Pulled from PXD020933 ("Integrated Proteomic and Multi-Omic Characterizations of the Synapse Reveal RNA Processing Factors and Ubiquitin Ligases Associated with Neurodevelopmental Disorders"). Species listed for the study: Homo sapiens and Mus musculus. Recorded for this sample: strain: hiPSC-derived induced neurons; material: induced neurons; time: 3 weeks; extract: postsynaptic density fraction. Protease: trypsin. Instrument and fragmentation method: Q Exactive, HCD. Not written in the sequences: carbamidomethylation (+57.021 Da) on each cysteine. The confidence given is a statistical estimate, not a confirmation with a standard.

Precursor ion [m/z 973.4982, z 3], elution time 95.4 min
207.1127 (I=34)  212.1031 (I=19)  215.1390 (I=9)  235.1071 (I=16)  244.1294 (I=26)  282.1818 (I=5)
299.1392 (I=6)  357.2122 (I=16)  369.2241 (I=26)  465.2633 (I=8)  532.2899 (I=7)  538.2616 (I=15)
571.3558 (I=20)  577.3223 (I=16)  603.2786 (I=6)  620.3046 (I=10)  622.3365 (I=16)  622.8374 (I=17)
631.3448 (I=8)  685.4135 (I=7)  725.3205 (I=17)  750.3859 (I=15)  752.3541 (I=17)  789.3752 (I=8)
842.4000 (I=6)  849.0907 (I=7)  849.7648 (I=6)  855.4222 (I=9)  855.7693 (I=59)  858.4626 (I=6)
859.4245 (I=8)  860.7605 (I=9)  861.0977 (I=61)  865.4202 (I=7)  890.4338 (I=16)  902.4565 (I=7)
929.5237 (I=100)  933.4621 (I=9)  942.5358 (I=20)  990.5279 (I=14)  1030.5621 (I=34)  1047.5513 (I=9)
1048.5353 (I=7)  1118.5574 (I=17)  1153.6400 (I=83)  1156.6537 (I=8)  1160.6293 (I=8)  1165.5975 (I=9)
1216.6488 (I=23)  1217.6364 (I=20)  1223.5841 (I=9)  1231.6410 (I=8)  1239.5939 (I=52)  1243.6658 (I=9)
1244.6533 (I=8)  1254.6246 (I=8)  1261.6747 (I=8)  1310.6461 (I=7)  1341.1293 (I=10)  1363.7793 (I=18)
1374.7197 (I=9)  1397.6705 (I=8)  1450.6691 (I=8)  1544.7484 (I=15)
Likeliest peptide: KSQTTGFPSLITIFSAPNYLDVYNNK, highly likely, 90%
Molecular formula: C134H204N32O41; Calculated mass: 2917.4862 Da; Error: -4.6 ppm; Intensity explained: 24%; Bond coverage: 10 of 25; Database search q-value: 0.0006; Measured neutral mass: 2917.473 Da; Residues the ladder does not order: K1-F7, P8-L10, P17-L20, D21-V22, Y23-K26
Matched peaks:
244.1294 y2-NH3
538.2616 y4
603.2786 int. PNYLD
620.3046 y10++
622.3365 b12-H2O++
622.8374 b12-NH3++
631.3448 b12++
750.3859 b7
752.3541 y6
1047.5513 b10
1160.6293 b11
1239.5939 y10
1243.6658 b12-H2O
1244.6533 b12-NH3
1261.6747 b12
1310.6461 y11
1397.6705 y12
1544.7484 y13
Looks chimeric with: SGVISDTELQQALSNGTWTPFNPVTVR [z=3] - b4 357.2122, y5 571.3558, y8 929.5237, y9 1030.5621, y10 1216.6488, y12 1374.7197